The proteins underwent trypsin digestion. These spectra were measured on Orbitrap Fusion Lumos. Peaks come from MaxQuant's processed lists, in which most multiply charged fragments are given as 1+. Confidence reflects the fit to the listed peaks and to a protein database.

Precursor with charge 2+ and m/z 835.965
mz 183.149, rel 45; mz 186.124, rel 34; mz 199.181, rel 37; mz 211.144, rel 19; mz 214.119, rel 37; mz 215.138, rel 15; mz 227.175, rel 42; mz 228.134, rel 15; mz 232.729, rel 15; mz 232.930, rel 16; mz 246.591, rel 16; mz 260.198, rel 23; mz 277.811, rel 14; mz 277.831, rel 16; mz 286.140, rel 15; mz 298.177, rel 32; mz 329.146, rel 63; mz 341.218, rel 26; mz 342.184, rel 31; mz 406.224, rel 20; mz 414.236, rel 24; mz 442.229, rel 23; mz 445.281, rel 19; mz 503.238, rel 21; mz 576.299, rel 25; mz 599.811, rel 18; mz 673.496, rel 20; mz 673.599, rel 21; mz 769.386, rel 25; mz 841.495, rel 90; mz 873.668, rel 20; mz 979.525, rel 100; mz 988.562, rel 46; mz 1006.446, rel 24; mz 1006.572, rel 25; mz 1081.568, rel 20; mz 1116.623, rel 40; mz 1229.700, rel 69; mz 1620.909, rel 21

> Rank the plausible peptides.
NVDLLQFPWLNAIK (near certain)

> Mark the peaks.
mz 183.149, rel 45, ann ?; mz 186.124, rel 34, ann a2; mz 199.181, rel 37, ann ?; mz 211.144, rel 19, ann ?; mz 214.119, rel 37, ann b2; mz 215.138, rel 15, ann ?; mz 227.175, rel 42, ann ?; mz 228.134, rel 15, ann ?; mz 232.729, rel 15, ann ?; mz 232.930, rel 16, ann ?; mz 246.591, rel 16, ann ?; mz 260.198, rel 23, ann y2; mz 277.811, rel 14, ann ?; mz 277.831, rel 16, ann ?; mz 286.140, rel 15, ann ?; mz 298.177, rel 32, ann ?; mz 329.146, rel 63, ann b3; mz 341.218, rel 26, ann ?; mz 342.184, rel 31, ann ?; mz 406.224, rel 20, ann ?; mz 414.236, rel 24, ann a4; mz 442.229, rel 23, ann b4; mz 445.281, rel 19, ann y4; mz 503.238, rel 21, ann ?; mz 576.299, rel 25, ann ?; mz 599.811, rel 18, ann ?; mz 673.496, rel 20, ann ?; mz 673.599, rel 21, ann ?; mz 769.386, rel 25, ann ?; mz 841.495, rel 90, ann y7; mz 873.668, rel 20, ann ?; mz 979.525, rel 100, ann ?; mz 988.562, rel 46, ann y8; mz 1006.446, rel 24, ann ?; mz 1006.572, rel 25, ann ?; mz 1081.568, rel 20, ann ?; mz 1116.623, rel 40, ann y9; mz 1229.700, rel 69, ann y10; mz 1620.909, rel 21, ann ?